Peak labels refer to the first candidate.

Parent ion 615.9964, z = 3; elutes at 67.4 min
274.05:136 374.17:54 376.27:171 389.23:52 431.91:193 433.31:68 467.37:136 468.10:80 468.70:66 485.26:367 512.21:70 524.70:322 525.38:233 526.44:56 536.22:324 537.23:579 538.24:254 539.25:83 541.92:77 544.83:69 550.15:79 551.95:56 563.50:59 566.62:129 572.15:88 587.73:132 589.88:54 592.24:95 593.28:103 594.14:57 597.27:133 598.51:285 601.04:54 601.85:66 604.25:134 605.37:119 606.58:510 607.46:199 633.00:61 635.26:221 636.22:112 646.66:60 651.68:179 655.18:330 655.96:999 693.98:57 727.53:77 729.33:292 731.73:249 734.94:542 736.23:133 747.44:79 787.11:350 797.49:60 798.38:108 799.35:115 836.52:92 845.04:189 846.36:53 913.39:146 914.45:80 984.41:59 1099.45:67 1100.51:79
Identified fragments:
655.96,b(10)^2+
537.23,b(3)
606.58,b(9)^2+ or y(10)^2+
787.11,b(12)^2+
655.18,y(11)^2+
536.22,y(4)
524.70,b(8)^2+
729.33,b(11)^2+ or b(5)-18
538.24,b(3) M+1
635.26,y(5)
431.91,b(6)^2+
913.39,y(7)
274.05,y(2)
467.37,b(7)^2+
597.27,b(9)-18^2+
636.22,y(5) M+1
798.38,y(6)
836.52,b(13)^2+
914.45,y(7) M+1
550.15,y(9)^2+
747.44,b(5)
1099.45,y(9)
984.41,y(8)
374.17,b(5)^2+
389.23,y(3)
Candidates:
* (+229.16)-HGIPIDADYVFDVR (confidence 0.99)
PTMs: a TMT 6/10/11-plex tag on the N-terminus; Monoisotopic mass: 1844.9624 Da; Matched intensity: 54%; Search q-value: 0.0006; Protein match: RNase adapter protein RapZ (rapZ, P0A896); Neutral mass: 1844.967 Da

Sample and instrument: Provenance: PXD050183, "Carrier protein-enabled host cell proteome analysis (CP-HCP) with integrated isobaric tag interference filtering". The origin of the sample is Escherichia coli. Experimental condition: strain: DH5-alpha; material: cell lysate digest; medium: LB broth. Protein cleavage by trypsin. Which instrument and fragmentation? Orbitrap Fusion and CID. Low-resolution MS/MS; allow 0.5 m/z on fragment masses.